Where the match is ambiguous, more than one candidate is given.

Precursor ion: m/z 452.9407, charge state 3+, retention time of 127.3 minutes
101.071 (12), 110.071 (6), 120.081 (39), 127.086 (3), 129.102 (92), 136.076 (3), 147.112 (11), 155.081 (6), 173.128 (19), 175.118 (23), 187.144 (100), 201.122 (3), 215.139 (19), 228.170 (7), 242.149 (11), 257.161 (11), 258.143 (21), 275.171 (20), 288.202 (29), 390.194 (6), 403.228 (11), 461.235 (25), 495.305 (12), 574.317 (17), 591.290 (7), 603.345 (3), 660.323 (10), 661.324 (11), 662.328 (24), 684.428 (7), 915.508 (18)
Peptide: TLVKLEVLADQK (99%)
Mods: none
Chemical formula: C61H109N15O19
Precursor error: -1.6 ppm
Share of listed intensity explained: 62%
Backbone bonds with an ion: 8 of 11
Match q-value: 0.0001
Protein's organism: Pseudomonas putida
Explained peaks: {"147.112": "y1", "275.171": "y2", "390.194": "y3", "461.235": "y4", "574.317": "y5", "915.508": "y8", "215.139": "b2", "684.428": "b6", "129.102": "y1-H2O", "257.161": "y2-H2O", "258.143": "y2-NH3", "187.144": "a2", "228.170": "internal VK", "101.071": "immonium Q"}

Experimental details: The sample material stems from Pseudomonas putida KT2440. Conditions of this sample: strain: PaW85 (KT2440 isogenic); material: whole cells; genotype: rluA deletion; medium: M9 glucose + casamino acids; time: mid-log phase. Cleavage enzyme: trypsin. Mass spectrometer: LTQ Orbitrap XL.